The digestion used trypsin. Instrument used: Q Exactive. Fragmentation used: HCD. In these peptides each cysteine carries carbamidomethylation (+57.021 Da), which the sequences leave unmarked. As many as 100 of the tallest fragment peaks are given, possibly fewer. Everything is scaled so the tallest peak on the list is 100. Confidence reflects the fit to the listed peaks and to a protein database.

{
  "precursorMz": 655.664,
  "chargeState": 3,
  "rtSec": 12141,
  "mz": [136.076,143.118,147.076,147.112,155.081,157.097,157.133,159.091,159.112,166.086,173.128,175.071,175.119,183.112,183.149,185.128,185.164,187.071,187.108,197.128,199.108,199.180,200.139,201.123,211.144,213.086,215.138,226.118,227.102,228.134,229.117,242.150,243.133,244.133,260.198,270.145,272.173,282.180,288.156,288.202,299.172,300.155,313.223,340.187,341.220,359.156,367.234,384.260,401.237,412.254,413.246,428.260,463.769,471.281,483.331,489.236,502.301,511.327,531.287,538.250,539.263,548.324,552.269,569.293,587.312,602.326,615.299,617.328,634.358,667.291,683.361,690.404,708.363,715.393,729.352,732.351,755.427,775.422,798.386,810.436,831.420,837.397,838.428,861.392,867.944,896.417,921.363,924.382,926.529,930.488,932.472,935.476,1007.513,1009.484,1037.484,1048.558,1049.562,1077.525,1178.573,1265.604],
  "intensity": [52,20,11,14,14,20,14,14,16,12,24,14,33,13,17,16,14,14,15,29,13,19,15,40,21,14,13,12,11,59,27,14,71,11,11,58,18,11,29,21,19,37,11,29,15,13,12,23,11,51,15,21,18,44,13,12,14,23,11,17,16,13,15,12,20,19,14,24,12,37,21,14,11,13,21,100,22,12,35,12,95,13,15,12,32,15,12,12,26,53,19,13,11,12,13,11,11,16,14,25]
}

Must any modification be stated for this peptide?
Yes. Mods: oxidation on M10.

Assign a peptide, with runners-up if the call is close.
SSIIDALSTM(+15.99)VVDDNQLK
Chance of being right: 99%
Alternative assignments: none

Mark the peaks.
732.351 is y6, 831.420 is y7, 270.145 is b3-H2O, 930.488 is y8, 300.155 is int(IDA), 288.156 is b3, 1265.604 is y11, 617.328 is y5, 539.263 is y9^2, 1077.525 is y9, 175.071 is b2, 1178.573 is y10, 502.301 is y4, 147.112 is y1, 569.293 is b6-H2O, 260.198 is y2, 147.076 is a2, 401.237 is b4

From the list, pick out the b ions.
b2, b3 and b4.